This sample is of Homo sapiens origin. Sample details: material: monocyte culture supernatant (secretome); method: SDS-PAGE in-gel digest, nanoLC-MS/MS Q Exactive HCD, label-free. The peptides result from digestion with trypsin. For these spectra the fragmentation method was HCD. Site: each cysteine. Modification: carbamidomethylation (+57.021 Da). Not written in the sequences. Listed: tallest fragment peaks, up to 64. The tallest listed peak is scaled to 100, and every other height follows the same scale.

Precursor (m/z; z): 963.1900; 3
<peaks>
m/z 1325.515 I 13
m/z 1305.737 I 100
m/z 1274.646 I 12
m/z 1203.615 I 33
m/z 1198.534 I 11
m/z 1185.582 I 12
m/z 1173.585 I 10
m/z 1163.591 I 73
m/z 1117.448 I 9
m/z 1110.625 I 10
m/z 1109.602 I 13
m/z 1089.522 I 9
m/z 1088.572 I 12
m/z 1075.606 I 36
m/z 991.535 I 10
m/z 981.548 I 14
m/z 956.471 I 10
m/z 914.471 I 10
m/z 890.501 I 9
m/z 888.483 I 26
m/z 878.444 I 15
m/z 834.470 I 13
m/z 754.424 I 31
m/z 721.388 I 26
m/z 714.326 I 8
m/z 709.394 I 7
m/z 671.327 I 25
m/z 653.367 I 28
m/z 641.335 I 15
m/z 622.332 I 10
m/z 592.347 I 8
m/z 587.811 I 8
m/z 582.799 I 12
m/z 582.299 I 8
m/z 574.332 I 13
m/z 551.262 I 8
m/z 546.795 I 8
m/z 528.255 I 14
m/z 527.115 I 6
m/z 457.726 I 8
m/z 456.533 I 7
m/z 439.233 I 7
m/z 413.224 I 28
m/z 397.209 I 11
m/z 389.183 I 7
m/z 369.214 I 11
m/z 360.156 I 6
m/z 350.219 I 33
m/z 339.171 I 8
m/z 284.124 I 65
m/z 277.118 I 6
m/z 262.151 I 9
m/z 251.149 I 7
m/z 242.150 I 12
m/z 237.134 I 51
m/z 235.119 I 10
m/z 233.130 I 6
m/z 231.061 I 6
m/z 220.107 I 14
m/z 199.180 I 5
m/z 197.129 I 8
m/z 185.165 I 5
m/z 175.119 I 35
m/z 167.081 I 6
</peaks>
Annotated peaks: y1 at 175.119; internal-PV at 197.129; b2 at 237.134; internal-LQ at 242.150; internal-HI at 251.149; b3 at 350.219; y3 at 413.224; internal-PVQN at 439.233; y4 at 528.255; y9-NH3++ at 546.795; b5-H2O at 574.332; b5 at 592.347; y5 at 641.335; y11++ at 653.367; b6 at 721.388; y6 at 754.424; b7 at 834.470; y8 at 981.548; b9 at 1075.606; y9 at 1109.602; y21-H2O++ at 1203.615; y11 at 1305.737
Sequences that fit:
1. VHIIEELQIFSSGQPVQNLLLDTHR selected as M+1 (prob. 90%)
Modifications: none
Chemical formula: C129H208N36O39
Theoretical neutral mass: 2885.5399 Da
Matched intensity: 50%
Organism: Homo sapiens